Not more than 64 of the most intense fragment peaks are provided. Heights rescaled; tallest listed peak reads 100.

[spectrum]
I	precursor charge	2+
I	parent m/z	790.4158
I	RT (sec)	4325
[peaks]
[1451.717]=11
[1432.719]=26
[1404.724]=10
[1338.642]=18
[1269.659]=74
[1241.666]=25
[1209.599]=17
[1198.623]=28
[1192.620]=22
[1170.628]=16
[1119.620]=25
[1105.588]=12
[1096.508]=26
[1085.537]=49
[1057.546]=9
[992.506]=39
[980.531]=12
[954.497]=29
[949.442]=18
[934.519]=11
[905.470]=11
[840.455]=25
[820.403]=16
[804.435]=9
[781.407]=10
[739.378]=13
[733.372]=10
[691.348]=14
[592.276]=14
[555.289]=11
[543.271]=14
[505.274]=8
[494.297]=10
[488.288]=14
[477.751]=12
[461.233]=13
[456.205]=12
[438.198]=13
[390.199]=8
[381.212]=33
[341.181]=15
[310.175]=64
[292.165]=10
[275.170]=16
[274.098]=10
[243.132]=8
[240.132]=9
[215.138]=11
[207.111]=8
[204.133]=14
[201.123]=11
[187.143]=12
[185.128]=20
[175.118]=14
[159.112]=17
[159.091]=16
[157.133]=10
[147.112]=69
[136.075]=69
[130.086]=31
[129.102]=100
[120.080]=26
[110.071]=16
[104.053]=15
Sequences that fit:
1. KLELFESSELEAGK (almost certain, 99%)
Formula: C70H114N16O25; Monoisotopic mass: 1578.8141 Da; Precursor error: +1.9 ppm; Share of listed intensity explained: 29%; Backbone bonds with an ion: 10 of 13; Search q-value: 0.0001; Species: Vibrio cholerae; Order taken from the database: S8-E11
Identified fragments: y1 (147.112); y2 (204.133); y3 (275.170); y7 (733.372); y8 (820.403); y9 (949.442); y10 (1096.508); y11 (1209.599); y12 (1338.642); y13 (1451.717); y1-H2O (129.102); y1-NH3 (130.086); prec-H2O^2+ (781.407); int ELF (390.199); Imm-F (120.080)
Probably co-isolated: IAVADRVDNMLAYK (2+), giving b2 (185.128); y2 (310.175); y3 (381.212); y4 (494.297); y6 (739.378); b8 (840.455); b9 (954.497); b10 (1085.537); b11 (1198.623); b12 (1269.659); b13 (1432.719)

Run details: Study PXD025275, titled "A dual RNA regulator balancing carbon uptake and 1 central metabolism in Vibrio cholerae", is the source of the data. Sample: Vibrio cholerae O1 biovar El Tor str. N16961. The sample was digested using trypsin. Recorded with HCD fragmentation (instrument: Q Exactive Plus).